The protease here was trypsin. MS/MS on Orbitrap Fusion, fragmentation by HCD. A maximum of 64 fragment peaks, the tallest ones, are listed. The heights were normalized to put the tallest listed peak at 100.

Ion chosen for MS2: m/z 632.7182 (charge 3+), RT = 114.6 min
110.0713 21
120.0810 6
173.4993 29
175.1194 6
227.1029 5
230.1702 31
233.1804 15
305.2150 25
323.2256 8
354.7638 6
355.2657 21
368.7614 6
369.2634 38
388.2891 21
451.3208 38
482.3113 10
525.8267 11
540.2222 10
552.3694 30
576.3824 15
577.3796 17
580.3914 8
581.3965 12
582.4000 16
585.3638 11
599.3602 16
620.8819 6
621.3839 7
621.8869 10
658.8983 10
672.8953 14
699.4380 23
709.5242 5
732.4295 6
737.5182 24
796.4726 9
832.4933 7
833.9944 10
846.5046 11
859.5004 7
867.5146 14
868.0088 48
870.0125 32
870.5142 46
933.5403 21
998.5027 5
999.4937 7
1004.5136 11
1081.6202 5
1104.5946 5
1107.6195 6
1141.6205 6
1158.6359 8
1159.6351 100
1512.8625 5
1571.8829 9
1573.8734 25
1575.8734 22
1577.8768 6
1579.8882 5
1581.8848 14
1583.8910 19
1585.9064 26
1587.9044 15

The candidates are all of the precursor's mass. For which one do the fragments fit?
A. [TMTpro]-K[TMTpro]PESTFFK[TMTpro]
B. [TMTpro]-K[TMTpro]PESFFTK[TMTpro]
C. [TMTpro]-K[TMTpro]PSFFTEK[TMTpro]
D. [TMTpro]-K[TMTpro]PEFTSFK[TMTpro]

Option B. Count the b and y ions that match: 8 for A, 12 for B, 5 for C and 6 for D.

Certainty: near certain
Peak annotations: immonium F at 120.08 | tag ion at 305.22 | b1^2 at 369.26 | y1 at 451.32 | b3^2 at 482.31 | b4^2 at 525.83 | y2 at 552.37 | b5^2 at 599.36 | b6^2 at 672.90 | y3 at 699.44 | a1 at 709.52 | b1 at 737.52 | y4 at 846.50 | y5 at 933.54 | y7-H2O at 1141.62 | y7 at 1159.64